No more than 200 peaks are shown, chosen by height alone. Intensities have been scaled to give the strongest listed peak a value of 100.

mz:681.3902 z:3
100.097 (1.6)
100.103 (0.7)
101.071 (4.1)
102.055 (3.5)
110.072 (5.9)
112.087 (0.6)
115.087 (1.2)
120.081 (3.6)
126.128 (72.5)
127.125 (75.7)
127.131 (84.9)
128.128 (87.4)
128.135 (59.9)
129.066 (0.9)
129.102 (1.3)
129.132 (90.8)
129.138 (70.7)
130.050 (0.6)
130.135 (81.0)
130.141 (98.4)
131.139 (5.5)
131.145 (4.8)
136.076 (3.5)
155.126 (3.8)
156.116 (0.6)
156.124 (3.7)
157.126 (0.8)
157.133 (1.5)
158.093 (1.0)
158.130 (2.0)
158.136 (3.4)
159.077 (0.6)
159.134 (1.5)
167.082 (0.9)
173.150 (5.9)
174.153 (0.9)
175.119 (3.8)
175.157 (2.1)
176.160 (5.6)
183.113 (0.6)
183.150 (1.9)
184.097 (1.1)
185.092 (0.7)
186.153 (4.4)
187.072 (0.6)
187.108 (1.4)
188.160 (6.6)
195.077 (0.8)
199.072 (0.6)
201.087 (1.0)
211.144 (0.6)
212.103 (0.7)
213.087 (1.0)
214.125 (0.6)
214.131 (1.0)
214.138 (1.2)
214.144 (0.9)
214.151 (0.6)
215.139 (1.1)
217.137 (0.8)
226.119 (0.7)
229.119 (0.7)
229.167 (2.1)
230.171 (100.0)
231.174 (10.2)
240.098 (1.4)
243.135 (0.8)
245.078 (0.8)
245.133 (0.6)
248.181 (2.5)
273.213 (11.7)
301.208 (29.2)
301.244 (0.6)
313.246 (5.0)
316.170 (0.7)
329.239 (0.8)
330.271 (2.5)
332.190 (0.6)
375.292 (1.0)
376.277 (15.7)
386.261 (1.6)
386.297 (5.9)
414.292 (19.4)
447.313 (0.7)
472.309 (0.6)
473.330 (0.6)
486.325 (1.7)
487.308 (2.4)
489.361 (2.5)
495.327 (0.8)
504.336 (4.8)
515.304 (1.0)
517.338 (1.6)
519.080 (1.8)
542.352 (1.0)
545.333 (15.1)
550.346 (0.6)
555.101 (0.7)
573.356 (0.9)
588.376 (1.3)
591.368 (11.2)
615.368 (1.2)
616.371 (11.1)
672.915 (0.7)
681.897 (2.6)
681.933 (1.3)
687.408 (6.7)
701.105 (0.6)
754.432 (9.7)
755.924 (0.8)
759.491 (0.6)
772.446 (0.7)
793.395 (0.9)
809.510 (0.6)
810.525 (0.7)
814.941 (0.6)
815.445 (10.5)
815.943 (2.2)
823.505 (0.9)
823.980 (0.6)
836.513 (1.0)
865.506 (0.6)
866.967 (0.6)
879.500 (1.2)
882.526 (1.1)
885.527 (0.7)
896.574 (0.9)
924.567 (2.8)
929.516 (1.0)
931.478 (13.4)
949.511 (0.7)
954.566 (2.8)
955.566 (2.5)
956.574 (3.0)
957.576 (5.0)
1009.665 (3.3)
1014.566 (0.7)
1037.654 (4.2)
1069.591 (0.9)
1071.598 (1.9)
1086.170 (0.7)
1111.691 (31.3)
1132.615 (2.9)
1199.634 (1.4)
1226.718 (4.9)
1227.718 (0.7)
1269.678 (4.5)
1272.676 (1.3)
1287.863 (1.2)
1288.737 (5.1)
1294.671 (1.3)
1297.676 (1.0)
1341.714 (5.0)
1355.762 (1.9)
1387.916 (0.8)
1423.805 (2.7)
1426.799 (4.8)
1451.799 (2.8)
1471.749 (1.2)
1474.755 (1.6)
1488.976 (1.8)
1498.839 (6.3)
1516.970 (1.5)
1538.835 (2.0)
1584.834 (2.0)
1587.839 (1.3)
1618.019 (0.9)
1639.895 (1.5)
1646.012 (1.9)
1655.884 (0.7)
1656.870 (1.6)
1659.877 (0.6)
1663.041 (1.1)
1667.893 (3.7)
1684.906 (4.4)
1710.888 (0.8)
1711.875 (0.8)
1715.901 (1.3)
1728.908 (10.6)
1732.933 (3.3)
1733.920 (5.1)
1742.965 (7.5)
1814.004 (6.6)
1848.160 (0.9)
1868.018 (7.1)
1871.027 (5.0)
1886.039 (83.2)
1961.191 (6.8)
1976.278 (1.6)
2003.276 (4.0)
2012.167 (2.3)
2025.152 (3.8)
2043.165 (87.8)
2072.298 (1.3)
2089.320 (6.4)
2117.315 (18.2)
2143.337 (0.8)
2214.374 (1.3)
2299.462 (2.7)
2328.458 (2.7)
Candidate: [TMT6plex]-ALMAAEDK[TMT6plex]YSQK[TMT6plex] (99%)
Error: +0.1 ppm | Matched intensity: 68% | Measured neutral mass: 2041.149 Da | Residues whose order the peaks leave open: none
Fragment assignments: imm. Q 101.071, imm. E 102.055, reporter ion 126.128, reporter ion 127.125, reporter ion 127.131, reporter ion 128.128, reporter ion 128.135, reporter ion 129.132, reporter ion 129.138, reporter ion 130.135, reporter ion 130.141, reporter ion 131.139, reporter ion 131.145, imm. Y 136.076, cleaved tag 230.171, cleaved tag isotope 231.174, a1 273.213, b1 301.208, internal-LMA 316.170, y1 376.277, a2 386.297, b2 414.292, y2-H2O 486.325, y2-NH3 487.308, y2 504.336, a3 517.338, b3 545.333, y3-H2O 573.356, a4 588.376, y3 591.368, b4 616.371, b5 687.408, y4 754.432, y10^2+ 814.941, b7 931.478, y5 1111.691, y6 1226.718, y6 isotope 1227.718, b8 1288.737, y7 1355.762, a9 1423.805, y8 1426.799, b9 1451.799, b10 1538.835

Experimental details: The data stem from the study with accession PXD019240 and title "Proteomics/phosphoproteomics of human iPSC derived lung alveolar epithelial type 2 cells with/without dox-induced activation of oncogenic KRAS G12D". The sample was sourced from Homo sapiens. Sample details: strain: iPSC line with NKX2-1 GFP and SFTPC tdTomato reporters; material: iPSC-derived alveolar epithelial type 2 cells; genotype: doxycycline-inducible KRAS G12D in AAVS1; extract: whole proteome; tmt mix: doxycycline vs vehicle. The protease used was trypsin. Recorded on Q Exactive HF-X. The software merged each recognised isotope cluster into one peak at charge 1.